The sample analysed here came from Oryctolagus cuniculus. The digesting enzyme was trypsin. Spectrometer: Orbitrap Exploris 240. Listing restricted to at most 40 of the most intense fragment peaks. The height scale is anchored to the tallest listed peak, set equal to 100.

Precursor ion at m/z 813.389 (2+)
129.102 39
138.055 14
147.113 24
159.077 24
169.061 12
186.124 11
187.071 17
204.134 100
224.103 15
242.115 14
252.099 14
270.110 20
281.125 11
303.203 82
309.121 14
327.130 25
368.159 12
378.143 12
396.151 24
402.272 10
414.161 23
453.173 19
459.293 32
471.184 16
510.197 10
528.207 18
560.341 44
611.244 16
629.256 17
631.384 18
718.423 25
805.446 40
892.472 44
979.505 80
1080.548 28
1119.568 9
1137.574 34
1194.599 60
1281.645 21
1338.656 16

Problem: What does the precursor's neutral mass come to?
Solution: Neutral mass = 2 × (m/z − 1.00728) = 1624.763 Da.

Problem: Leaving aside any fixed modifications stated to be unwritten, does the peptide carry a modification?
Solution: None.

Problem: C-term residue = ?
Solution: Lysine (K)

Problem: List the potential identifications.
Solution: EGTGSGGTSSSSATGVVGK (90%)

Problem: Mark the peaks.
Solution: 147.113: y1; 204.134: y2; 303.203: y3; 402.272: y4; 459.293: y5; 560.341: y6; 631.384: y7; 805.446: y9; 892.472: y10; 979.505: y11; 1080.548: y12; 1137.574: y13; 1194.599: y14; 1281.645: y15; 1338.656: y16; 187.071: b2; 129.102: y1-H2O; 186.124: y2-H2O; 1119.568: y13-H2O; 169.061: b2-H2O; 270.110: b3-H2O; 327.130: b4-H2O; 414.161: b5-H2O; 471.184: b6-H2O; 528.207: b7-H2O; 629.256: b8-H2O; 159.077: a2

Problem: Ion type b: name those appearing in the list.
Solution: b2.

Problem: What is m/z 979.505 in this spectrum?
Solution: What appears at m/z 979.505 is y11, namely the last 11 residues (SSSSATGVVGK), charge 1+.

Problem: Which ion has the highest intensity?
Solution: The ion observed at m/z 204.134 is y2. It represents the last 2 residues (GK), charge 1+.

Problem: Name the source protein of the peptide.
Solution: Eukaryotic translation initiation factor 3 subunit H (EIF3H, G1ST95), residues 17 to 35.